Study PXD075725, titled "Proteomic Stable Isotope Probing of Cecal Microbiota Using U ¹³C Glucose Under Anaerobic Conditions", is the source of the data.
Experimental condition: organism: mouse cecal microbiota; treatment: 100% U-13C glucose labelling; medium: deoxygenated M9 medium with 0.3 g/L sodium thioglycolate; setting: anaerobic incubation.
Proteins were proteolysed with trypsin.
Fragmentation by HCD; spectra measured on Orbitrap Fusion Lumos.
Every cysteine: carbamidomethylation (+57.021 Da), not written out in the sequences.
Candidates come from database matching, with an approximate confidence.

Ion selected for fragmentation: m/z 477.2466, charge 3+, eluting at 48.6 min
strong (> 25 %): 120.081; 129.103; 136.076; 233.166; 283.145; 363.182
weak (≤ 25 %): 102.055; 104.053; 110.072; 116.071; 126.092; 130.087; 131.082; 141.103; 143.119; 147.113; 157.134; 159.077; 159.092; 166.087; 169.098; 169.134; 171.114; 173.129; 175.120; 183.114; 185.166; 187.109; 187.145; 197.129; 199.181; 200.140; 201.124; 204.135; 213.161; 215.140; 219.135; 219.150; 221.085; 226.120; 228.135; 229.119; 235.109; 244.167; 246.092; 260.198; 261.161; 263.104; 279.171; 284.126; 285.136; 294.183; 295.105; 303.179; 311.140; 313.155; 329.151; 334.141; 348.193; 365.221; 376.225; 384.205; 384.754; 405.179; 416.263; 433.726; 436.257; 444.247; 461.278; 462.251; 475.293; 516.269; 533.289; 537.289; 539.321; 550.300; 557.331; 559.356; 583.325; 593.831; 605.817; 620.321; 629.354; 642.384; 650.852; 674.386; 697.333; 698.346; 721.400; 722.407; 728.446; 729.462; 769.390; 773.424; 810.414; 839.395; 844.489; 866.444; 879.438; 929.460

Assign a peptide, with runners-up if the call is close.
FHVPTDLSAVGMR, 99%

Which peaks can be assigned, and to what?
104.053: imm. M
110.072: imm. H
120.081: imm. F
175.120: y1
228.135: internal AVG
285.136: b2
363.182: y3
384.205: b3
462.251: y4
533.289: y5
620.321: y6
697.333: b6
810.414: b7
879.438: b8-H2O